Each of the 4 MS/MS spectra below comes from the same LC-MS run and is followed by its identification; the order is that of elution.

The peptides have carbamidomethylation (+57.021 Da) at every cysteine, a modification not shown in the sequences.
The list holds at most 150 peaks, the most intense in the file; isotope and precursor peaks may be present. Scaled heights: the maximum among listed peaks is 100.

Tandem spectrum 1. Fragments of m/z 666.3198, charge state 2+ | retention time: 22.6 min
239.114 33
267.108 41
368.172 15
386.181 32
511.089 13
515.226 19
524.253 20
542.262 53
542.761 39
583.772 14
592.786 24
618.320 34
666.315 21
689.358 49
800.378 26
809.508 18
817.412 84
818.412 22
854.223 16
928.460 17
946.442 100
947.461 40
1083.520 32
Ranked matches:
1. FTHEQAAESVGR, 99%
PTMs: none
Calculated mass: 1330.6266 Da
Bonds covered: 6 of 11
Neutral mass: 1330.625 Da
Identified fragments: 817.412 = y8; 542.262 = y10²⁺; 689.358 = y7; 267.108 = HE internal; 542.761 = y10²⁺ 13C; 618.320 = y6; 239.114 = TH internal; 1083.520 = y10; 386.181 = b3; 800.378 = y8-NH3; 592.786 = y11²⁺; 818.412 = y8 13C; 515.226 = b4; 928.460 = y9-H2O; 368.172 = b3-H2O; 583.772 = y11-H2O²⁺

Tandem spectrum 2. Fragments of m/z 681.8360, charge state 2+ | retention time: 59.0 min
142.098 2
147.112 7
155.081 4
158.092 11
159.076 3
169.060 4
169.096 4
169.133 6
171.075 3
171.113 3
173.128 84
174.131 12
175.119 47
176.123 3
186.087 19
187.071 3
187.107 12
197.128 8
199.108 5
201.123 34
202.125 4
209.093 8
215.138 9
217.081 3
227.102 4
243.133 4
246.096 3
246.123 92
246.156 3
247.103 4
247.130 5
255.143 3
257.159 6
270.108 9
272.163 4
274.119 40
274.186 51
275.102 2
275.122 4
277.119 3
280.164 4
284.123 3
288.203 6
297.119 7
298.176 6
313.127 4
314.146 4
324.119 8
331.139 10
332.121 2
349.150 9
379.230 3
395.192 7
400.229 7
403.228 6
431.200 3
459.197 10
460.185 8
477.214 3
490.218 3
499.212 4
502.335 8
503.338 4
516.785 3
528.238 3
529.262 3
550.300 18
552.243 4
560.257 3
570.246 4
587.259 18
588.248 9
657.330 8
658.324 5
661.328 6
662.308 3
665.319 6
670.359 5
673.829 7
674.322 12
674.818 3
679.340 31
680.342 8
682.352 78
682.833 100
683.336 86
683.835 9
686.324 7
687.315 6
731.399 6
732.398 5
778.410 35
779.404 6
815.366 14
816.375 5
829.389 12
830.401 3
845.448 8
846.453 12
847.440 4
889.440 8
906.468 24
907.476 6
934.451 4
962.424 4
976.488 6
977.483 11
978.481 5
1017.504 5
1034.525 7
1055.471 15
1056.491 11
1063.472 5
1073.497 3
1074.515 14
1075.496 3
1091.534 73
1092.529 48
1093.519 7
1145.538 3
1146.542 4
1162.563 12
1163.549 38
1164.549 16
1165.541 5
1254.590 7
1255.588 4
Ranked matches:
1. TVADMNNDTILR, 99%
PTMs: none
Calculated mass: 1361.6609 Da
Bonds covered: 8 of 11
Neutral mass: 1361.657 Da
Identified fragments: 173.128 = a2; 1091.534 = y9; 1092.529 = y9 13C; 175.119 = y1; 201.123 = b2; 1162.563 = y10; 174.131 = a2 13C; 158.092 = y1-NH3; 502.335 = y4; 845.448 = y7; 976.488 = y8; 288.203 = y2; 731.399 = y6; 503.338 = y4 13C; 202.125 = b2 13C; 1146.542 = y10-NH3 13C; 272.163 = b3; 176.123 = y1 13C; 1145.538 = y10-NH3; 1073.497 = y9-H2O

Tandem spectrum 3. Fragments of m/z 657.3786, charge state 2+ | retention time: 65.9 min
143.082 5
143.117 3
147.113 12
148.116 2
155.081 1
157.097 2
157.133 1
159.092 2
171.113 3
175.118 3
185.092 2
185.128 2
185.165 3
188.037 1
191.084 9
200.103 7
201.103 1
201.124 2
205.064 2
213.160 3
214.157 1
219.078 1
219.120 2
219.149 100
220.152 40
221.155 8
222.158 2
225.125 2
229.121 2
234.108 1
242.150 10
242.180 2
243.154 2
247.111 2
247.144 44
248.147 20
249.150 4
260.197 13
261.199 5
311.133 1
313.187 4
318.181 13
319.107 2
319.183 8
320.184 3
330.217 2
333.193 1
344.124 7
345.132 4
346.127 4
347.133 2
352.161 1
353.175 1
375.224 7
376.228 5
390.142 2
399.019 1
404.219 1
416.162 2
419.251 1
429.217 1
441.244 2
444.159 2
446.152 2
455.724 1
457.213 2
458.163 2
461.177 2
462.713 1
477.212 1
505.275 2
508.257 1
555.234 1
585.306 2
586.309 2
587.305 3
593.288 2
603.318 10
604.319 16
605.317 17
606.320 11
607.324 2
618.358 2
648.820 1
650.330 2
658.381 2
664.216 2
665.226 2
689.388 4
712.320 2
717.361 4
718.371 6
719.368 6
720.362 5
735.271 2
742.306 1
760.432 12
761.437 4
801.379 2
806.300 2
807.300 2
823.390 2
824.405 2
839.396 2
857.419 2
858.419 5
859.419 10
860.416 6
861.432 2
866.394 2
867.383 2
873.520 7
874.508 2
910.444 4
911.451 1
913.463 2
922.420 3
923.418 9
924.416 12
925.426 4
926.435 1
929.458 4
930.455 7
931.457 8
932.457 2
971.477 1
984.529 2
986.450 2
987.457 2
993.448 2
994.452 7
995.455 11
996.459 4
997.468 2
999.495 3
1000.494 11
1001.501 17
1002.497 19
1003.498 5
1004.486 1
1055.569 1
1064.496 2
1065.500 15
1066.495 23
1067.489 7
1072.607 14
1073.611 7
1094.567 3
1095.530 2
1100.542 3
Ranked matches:
1. LQAQIAALTTQR, 90%
PTMs: none
Calculated mass: 1312.7463 Da
Bonds covered: 9 of 11
Neutral mass: 1312.743 Da
Identified fragments: 1072.607 = y10; 760.432 = y7; 242.150 = b2; 1073.611 = y10 13C; 873.520 = y8; 689.388 = y6; 313.187 = b3; 761.437 = y7 13C; 175.118 = y1; 225.125 = b2-NH3; 618.358 = y5; 984.529 = y9-NH3; 441.244 = b4; 243.154 = b2 13C; 505.275 = y4; 1055.569 = y10-NH3; 404.219 = y3; 214.157 = a2

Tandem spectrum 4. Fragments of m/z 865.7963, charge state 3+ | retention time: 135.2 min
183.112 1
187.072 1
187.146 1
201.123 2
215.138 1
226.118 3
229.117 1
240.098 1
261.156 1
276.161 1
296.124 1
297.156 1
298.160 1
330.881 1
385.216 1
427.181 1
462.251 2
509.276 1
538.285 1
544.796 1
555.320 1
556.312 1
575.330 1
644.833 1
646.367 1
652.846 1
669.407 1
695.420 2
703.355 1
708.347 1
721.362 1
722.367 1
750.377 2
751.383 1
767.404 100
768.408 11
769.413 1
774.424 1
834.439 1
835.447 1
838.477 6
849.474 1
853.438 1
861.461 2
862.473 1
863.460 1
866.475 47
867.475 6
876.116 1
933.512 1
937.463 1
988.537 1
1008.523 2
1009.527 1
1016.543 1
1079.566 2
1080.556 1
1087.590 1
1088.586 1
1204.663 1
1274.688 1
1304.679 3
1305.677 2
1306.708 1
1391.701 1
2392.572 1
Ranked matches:
1. EIGGAHGVLVTAVSPQAFSQAIGMVR, 90%
PTMs: none
Calculated mass: 2594.3639 Da
Bonds covered: 12 of 25
Neutral mass: 2594.367 Da
Identified fragments: 1304.679 = y12; 861.461 = y8; 1305.677 = y12 13C; 1008.523 = y9; 1079.566 = y10; 462.251 = y4; 834.439 = b9; 652.846 = y12²⁺; 933.512 = b10; 1009.527 = y9 13C; 774.424 = y7; 721.362 = b8; 575.330 = y5; 1087.590 = b12-H2O; 1088.586 = b12-H2O 13C; 215.138 = a2; 1204.663 = b13; 703.355 = b8-H2O; 1391.701 = y13; 722.367 = b8 13C; 1016.543 = b11-H2O; 835.447 = b9 13C; 646.367 = y6

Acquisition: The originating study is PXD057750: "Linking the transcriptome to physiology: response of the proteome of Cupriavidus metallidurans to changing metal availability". Sample source (organism): Cupriavidus metallidurans CH34. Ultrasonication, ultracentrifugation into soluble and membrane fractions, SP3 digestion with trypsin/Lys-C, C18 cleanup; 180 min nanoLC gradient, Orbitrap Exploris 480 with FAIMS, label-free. Recorded for this sample: medium: Tris-buffered mineral salt medium with sodium gluconate. Proteolysis: trypsin. Fragmentation was carried out by HCD, with Orbitrap Exploris 480 as the instrument.